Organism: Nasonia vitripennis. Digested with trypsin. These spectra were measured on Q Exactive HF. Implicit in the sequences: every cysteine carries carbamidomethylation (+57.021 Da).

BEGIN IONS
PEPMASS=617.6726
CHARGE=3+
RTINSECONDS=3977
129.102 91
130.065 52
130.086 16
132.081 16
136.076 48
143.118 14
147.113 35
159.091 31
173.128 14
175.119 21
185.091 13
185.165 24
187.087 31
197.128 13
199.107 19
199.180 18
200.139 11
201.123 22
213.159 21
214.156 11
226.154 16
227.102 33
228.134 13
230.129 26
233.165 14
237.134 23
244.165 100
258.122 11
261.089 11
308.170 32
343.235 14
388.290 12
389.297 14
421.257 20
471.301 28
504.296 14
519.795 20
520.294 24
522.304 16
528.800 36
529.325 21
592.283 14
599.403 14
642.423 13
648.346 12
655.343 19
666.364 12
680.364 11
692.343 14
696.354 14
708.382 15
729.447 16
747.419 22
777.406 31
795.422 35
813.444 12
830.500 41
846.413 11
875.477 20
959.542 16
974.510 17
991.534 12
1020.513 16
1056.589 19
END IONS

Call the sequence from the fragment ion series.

The precursor ion (m/z 617.6726, charge 3+) has a neutral mass of 1849.996 Da.

y series | from C-terminus | start H2O + H+ (19.018):
y1 147.113: +128.095 = K
y2 244.165: +97.052 = P
y3 343.235: +99.070 = V
y(n) 529.325: +186.090 = perhaps W, or S + V (order unknown)
y(n) 642.423: +113.098 = L/I
y(n) 729.447: +87.024 = S
y(n) 830.500: +101.053 = T
y(n) 959.542: +129.042 = E
y(n) 1056.589: +97.047 = P
Final y -> MH+: 794.41 = an open gap

The b series goes from the N-terminus, and its starting value is a proton (1.007):
b2 237.134: +236.127 = perhaps H + V (order unknown)
b3 308.170: +71.036 = A
b4 421.257: +113.087 = L/I
b5 522.304: +101.047 = T
b6 708.382: +186.078 = W
b7 795.422: +87.040 = S

Result: [gap 236.127]ALTWSPETSL[gap 186.090]VPK, incomplete where a mass is shown. Each L may be isoleucine.

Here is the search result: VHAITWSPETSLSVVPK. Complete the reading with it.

The gap of 236.127 is VH, calculated 236.127.
The gap of 186.090 is SV, calculated 186.100.
Peptide mass: 1849.994 Da (calculated).

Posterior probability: 0.99
Ions assigned: {"y1": 147.113, "y2": 244.165, "y3": 343.235, "y5": 529.325, "y6": 642.423, "y7": 729.447, "y8": 830.500, "y9": 959.542, "y10": 1056.589, "y10++": 528.800, "b2": 237.134, "b3": 308.170, "b4": 421.257, "b5": 522.304, "b6": 708.382, "b7": 795.422, "y1-H2O": 129.102, "y1-NH3": 130.086, "y2-H2O": 226.154, "y10-H2O++": 519.795, "y10-NH3++": 520.294, "b5-H2O": 504.296, "b7-H2O": 777.406, "b13-H2O++": 696.354, "internal SL-CO": 173.128, "internal SP": 185.091, "internal VP": 197.128, "internal PE-CO": 199.107, "internal SL": 201.123, "internal PE": 227.102, "imm W": 159.091}